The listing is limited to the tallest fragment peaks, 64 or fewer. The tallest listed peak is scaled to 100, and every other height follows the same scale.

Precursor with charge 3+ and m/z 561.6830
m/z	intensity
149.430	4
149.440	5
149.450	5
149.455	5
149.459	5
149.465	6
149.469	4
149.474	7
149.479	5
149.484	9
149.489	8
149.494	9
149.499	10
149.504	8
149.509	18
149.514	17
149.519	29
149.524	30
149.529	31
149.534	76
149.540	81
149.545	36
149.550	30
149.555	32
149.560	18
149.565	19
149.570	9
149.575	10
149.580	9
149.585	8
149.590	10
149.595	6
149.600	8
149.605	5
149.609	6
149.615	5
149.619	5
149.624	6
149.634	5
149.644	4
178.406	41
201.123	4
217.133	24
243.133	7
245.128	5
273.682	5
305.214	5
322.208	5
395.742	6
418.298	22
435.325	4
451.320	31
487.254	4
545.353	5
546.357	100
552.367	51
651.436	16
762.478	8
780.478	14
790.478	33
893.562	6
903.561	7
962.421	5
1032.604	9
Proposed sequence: (+304.21)-LQPFLEVTK(+304.21)
Match confidence: 99%
Not ruled out: nothing close
Mods: a TMTpro tag on the N-terminus and a TMTpro tag on K9 | Chemical formula: C67[13C]14H133N13[15N]4O20 | Calculated monoisotopic mass: 1682.0264 Da | Matched intensity: 30% | Source protein: L-xylulose reductase (DCXR, Q7Z4W1) | Location: 89-97 | Precursor neutral mass: 1682.027 Da | Peptide ends: one end was not made by the enzyme
Interpreted peaks: {"305.214": "intact tag", "418.298": "b1+", "451.320": "y1+", "487.254": "int PFLE", "546.357": "b2+", "552.367": "y2+", "651.436": "y3+", "762.478": "a4+", "780.478": "y4+", "790.478": "b4+", "893.562": "y5+", "903.561": "b5+", "1032.604": "b6+"}

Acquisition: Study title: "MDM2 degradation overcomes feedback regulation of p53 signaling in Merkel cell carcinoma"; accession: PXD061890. Biological source: Homo sapiens. Proteins were digested with trypsin. Acquisition details: instrument Orbitrap Fusion Lumos, fragmentation HCD.